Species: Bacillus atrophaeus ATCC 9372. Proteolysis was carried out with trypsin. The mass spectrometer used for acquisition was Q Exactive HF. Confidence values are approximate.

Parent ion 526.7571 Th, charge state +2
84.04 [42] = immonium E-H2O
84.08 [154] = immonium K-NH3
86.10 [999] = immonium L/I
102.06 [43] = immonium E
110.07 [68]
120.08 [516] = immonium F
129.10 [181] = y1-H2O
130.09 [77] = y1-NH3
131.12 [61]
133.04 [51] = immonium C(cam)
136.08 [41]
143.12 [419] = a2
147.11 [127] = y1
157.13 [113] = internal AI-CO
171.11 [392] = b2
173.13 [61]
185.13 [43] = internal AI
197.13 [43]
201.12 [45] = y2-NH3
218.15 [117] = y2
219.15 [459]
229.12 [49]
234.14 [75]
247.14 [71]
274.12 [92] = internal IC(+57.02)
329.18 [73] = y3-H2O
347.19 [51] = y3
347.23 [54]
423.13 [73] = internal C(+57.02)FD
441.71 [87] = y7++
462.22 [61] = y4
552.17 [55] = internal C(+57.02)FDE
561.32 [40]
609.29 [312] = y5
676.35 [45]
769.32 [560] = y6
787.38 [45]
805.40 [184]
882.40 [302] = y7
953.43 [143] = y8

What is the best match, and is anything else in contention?
VAIC(+57.02)FDEAK (almost certain, 99%)
Another precursor seems to contribute: FVEDVDLSK [z=2] - y2 234.14, b2 247.14, y3 347.23, y5 561.32, y6 676.35, y7 805.40